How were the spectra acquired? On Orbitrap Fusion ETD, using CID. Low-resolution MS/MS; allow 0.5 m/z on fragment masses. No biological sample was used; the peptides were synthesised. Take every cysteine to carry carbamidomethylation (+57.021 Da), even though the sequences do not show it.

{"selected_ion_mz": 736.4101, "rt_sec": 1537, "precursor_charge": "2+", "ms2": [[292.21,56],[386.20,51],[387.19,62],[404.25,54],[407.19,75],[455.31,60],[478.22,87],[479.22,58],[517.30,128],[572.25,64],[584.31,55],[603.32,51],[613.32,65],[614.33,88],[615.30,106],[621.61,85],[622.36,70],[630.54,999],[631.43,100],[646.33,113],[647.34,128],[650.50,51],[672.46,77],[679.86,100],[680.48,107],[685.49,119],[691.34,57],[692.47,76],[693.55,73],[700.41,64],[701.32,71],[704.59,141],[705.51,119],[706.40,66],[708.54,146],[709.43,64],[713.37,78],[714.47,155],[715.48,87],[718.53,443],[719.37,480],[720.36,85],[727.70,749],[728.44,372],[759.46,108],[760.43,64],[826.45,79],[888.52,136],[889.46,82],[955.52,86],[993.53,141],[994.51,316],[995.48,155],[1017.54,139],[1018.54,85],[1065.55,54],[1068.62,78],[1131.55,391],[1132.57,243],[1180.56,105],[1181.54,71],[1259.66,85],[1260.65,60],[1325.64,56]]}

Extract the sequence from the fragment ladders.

In neutral form, the 2+ precursor at m/z 736.4101 has a mass of 1470.806 Da.

With water plus a proton (19.018) as the starting point, the y ladder from the C-terminus reads:
y 404.25: +385.23 = an open gap
y 517.30: +113.05 = L/I
y 646.33: +129.03 = E
y 759.46: +113.13 = L/I
y 888.52: +129.06 = E
y 1017.54: +129.02 = E
y 1131.55: +114.01 = N
y 1259.66: +128.11 = K/Q
From the final y ion to the full peptide (MH+): 212.15 = perhaps D + P, or L/I + V (order unknown)

b series, reading in from the N-terminus, initial value a proton (1.007):
b 455.31: +454.30 = an open gap
b 584.31: +129.00 = E
b 713.37: +129.06 = E
b 826.45: +113.08 = L/I
b 955.52: +129.07 = E
b 1068.62: +113.10 = L/I
b 1325.64: +257.02 = perhaps A + W, or C(+57.02) + P, or E + K/Q, or R + T (order unknown)
From the final b ion to the full peptide (MH+, water subtracted): 128.16 = K/Q

Partial sequence: [gap 212.15](K/Q)NEELEL[gap 257.02](K/Q). L = Leu or Ile.

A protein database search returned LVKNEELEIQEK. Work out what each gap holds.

212.15 = LV (calculated 212.152)
257.02 = QE (calculated 257.101)
The whole peptide comes to 1470.793 Da, against 1470.806 measured.

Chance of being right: 99%
Peak identities: [(404.25, "y3"), (517.30, "y4"), (646.33, "y5"), (759.46, "y6"), (888.52, "y7"), (1017.54, "y8"), (1131.55, "y9"), (1259.66, "y10"), (630.54, "y10++"), (679.86, "y11++"), (455.31, "b4"), (584.31, "b5"), (713.37, "b6"), (826.45, "b7"), (955.52, "b8"), (478.22, "b8++"), (1068.62, "b9"), (1325.64, "b11"), (386.20, "y3-H2O"), (387.19, "y3-NH3"), (727.70, "precursor-H2O++"), (760.43, "y6 isotope"), (889.46, "y7 isotope"), (1018.54, "y8 isotope"), (1132.57, "y9 isotope"), (1260.65, "y10 isotope")]